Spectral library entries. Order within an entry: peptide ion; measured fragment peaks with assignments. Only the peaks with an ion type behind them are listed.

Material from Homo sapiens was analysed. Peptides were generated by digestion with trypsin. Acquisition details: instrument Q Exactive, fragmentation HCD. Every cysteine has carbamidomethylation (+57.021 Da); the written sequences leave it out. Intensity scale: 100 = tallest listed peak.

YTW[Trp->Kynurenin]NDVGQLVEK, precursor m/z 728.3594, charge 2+
<pre>
mz = 102.055; height = 14; label = immonium E
mz = 129.102; height = 53; label = y1-H2O
mz = 130.086; height = 18; label = y1-NH3
mz = 136.075; height = 100; label = immonium Y
mz = 147.113; height = 30; label = y1
mz = 237.123; height = 49; label = a2
mz = 247.108; height = 11; label = b2-H2O
mz = 258.145; height = 23; label = y2-H2O
mz = 265.118; height = 30; label = b2
mz = 276.155; height = 24; label = y2
mz = 292.129; height = 12; label = internal-TW[Trp->Kynurenin]
mz = 299.171; height = 11; label = internal-GQL
mz = 375.223; height = 25; label = y3
mz = 398.239; height = 9; label = internal-VGQL
mz = 488.308; height = 23; label = y4
mz = 673.386; height = 80; label = y6
mz = 772.454; height = 40; label = y7
mz = 887.482; height = 42; label = y8
mz = 984.494; height = 9; label = y9-NH3
mz = 1001.524; height = 65; label = y9
mz = 1174.574; height = 19; label = y10-NH3
mz = 1191.598; height = 29; label = y10
mz = 1292.646; height = 9; label = y11
</pre>
ID confidence: very likely